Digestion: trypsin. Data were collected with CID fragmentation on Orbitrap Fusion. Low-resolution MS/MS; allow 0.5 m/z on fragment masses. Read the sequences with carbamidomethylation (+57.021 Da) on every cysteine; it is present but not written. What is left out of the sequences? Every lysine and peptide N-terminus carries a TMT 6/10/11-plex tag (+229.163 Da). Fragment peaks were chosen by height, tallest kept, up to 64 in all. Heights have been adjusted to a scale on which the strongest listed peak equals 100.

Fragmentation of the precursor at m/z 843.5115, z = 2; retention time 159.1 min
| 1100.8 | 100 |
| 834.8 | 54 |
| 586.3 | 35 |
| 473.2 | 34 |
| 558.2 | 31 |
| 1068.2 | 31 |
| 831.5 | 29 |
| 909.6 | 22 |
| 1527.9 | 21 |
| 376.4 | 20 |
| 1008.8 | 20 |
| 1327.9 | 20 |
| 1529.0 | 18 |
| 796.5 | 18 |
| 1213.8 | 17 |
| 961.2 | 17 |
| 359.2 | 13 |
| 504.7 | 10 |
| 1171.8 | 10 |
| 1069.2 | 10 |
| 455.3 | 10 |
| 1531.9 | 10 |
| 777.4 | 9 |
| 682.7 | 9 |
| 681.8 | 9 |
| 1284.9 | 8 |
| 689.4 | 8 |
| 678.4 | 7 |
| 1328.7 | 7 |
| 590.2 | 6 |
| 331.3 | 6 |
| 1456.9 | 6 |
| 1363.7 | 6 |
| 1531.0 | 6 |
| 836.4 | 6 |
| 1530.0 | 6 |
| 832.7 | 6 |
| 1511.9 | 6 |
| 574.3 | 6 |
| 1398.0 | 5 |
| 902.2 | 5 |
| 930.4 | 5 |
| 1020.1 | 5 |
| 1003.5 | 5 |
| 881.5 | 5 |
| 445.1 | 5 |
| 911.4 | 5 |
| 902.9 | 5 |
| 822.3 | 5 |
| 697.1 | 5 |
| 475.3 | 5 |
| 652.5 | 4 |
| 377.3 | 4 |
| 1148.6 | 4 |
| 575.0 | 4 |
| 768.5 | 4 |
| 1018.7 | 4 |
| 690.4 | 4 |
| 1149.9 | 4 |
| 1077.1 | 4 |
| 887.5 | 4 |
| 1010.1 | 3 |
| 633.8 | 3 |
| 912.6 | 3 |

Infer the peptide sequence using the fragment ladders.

At charge 2+, a precursor m/z of 843.5115 gives a neutral mass of 1685.008 Da.

y series, read from the C-terminus, beginning at water plus a proton (19.018):
y? 678.4: +659.4 = a gap, left open
y? 777.4: +99.0 = V
y? 1003.5: +226.1 = possibly E + P, or L/I + L/I (order not shown)
y? 1100.8: +97.3 = P
y? 1213.8: +113.0 = L/I
y? 1327.9: +114.1 = N
Remainder from the last y ion to MH+: 358.1 = E with the terminal +229.16

b series, read from the N-terminus, starting from a proton (1.007):
b1 359.2: +358.2 = E with the terminal +229.16
b2 473.2: +114.0 = N
b3 586.3: +113.1 = L/I
b5 796.5: +210.2 = possibly L/I + P (order not shown)
b6 909.6: +113.1 = L/I
b7 1008.8: +99.2 = V
b8 1171.8: +163.0 = Y
b9 1284.9: +113.1 = L/I
b10 1398.0: +113.1 = L/I
b11 1511.9: +113.9 = N
From: last b ion; to: whole peptide (MH+ - H2O); difference: 156.1 = R

Between the cleavages of b 796.5 and y 1003.5, by the precursor mass: 113.0 = L/I

Assigned peptide ENLPLIVYLLNR, theoretical mass 1685.008 Da. Caveat: nothing in these steps tells L from I.

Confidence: 99%
Fragment ions: a1 331.3 | b1 359.2 | b2-H2O 455.3 | b2 473.2 | a3 558.2 | b3 586.3 | y5 678.4 | a5 768.5 | y6 777.4 | b5 796.5 | precursor-H2O²⁺ 834.8 | b6 909.6 | y8 1003.5 | b7 1008.8 | y9 1100.8 | b8 1171.8 | y10 1213.8 | b9 1284.9 | y11 1327.9 | y11 13C 1328.7 | b10 1398.0 | b11 1511.9